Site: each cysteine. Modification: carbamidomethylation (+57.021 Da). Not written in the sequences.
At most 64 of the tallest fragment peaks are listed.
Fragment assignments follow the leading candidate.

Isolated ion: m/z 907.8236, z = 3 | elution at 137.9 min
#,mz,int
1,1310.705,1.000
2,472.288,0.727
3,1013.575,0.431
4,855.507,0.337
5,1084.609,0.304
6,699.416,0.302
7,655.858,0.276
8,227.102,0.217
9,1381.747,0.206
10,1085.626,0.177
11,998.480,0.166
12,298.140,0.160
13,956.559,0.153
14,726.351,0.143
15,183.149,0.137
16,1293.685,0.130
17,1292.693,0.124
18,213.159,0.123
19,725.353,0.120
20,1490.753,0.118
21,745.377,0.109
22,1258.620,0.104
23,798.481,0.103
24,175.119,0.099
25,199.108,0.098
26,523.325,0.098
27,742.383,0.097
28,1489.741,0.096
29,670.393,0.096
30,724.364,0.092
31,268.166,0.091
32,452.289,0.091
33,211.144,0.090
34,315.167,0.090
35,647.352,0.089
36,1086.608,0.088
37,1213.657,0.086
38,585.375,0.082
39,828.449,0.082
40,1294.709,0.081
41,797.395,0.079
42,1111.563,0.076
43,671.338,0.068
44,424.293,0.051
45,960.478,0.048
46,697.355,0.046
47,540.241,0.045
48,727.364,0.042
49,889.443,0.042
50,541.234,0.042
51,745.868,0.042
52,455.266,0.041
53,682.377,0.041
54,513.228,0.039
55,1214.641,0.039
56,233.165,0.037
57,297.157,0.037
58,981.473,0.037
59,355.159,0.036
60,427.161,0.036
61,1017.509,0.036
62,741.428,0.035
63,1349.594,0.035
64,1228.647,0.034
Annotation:
m/z 175.119: y1 +R
m/z 472.288: y4 +PLS
m/z 585.375: y5 +I
m/z 699.416: y6 +N
m/z 798.481: y7 +V
m/z 855.507: y8 +G
m/z 956.559: y9 +T
m/z 1013.575: y10 +G
m/z 1084.609: y11 +A
m/z 1213.657: y12 +E
m/z 1310.705: y13 +P
m/z 655.858: y13^2
m/z 1381.747: y14 +A
m/z 671.338: b7
m/z 742.383: b8 +A
m/z 889.443: b9 +F
m/z 960.478: b10 +A
m/z 1017.509: b11 +G
m/z 455.266: y4-17
m/z 1292.693: y13-18
m/z 1293.685: y13-17
m/z 647.352: y13-17^2
m/z 427.161: b5-18
m/z 540.241: b6-18
m/z 541.234: b6-17
m/z 724.364: b8-18
m/z 725.353: b8-17
m/z 183.149: internal-PL-28
m/z 199.108: internal-PE-28
m/z 211.144: internal-PL
m/z 227.102: internal-PE
m/z 268.166: internal-GPL
m/z 298.140: internal-APE
m/z 315.167: internal-GTGV
m/z 355.159: internal-PEAG
m/z 513.228: internal-PEAGTG
Top hit: GGNSELLAFAGPLLAPEAGTGVNIPLSR, probability 0.99
Molecular formula: C121H197N33O38
Theoretical neutral mass: 2720.4497 Da
Precursor mass error: -0.3 ppm
Share of listed intensity explained: 73%
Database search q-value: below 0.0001
Species: Bdellovibrio bacteriovorus

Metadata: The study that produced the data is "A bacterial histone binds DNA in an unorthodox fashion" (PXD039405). Recorded for this sample: organism: Bdellovibrio bacteriovorus; material: cells; extract: whole cell extract; method: Q Exactive, HCD, 120 min gradient. The protease used was trypsin. The experiment used HCD for fragmentation.